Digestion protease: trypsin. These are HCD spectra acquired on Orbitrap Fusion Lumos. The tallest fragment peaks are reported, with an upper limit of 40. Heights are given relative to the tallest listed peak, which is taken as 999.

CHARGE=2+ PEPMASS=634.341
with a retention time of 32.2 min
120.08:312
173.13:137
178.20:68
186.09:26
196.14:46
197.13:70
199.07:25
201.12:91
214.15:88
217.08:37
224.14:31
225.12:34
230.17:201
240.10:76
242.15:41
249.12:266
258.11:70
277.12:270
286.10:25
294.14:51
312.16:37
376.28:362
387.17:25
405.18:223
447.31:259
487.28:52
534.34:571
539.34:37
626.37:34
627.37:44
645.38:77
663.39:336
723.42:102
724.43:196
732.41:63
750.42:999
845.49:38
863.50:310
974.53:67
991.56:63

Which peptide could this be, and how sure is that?
1. FEQLSESAK(tmt) (confident, 99%)

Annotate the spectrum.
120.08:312 [Imm-F]
173.13:137 [internal LS-CO]
178.20:68 [none]
186.09:26 [none]
196.14:46 [none]
197.13:70 [none]
199.07:25 [internal SE-H2O]
201.12:91 [internal LS]
214.15:88 [internal QL-CO]
217.08:37 [internal SE]
224.14:31 [none]
225.12:34 [none]
230.17:201 [intact tag]
240.10:76 [internal EQ-H2O]
242.15:41 [internal QL]
249.12:266 [a2]
258.11:70 [internal EQ]
277.12:270 [b2]
286.10:25 [none]
294.14:51 [none]
312.16:37 [none]
376.28:362 [y1]
387.17:25 [b3-H2O]
405.18:223 [b3]
447.31:259 [y2]
487.28:52 [y7-H2O++]
534.34:571 [y3]
539.34:37 [none]
626.37:34 [none]
627.37:44 [none]
645.38:77 [y4-H2O]
663.39:336 [y4]
723.42:102 [none]
724.43:196 [none]
732.41:63 [y5-H2O]
750.42:999 [y5]
845.49:38 [y6-H2O]
863.50:310 [y6]
974.53:67 [y7-NH3]
991.56:63 [y7]

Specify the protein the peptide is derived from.
Sorting nexin-5 (Snx5, Q9D8U8), residues 350 to 358.

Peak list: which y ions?
y1, y2, y3, y4, y5, y6 and y7.

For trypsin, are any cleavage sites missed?
No site was missed.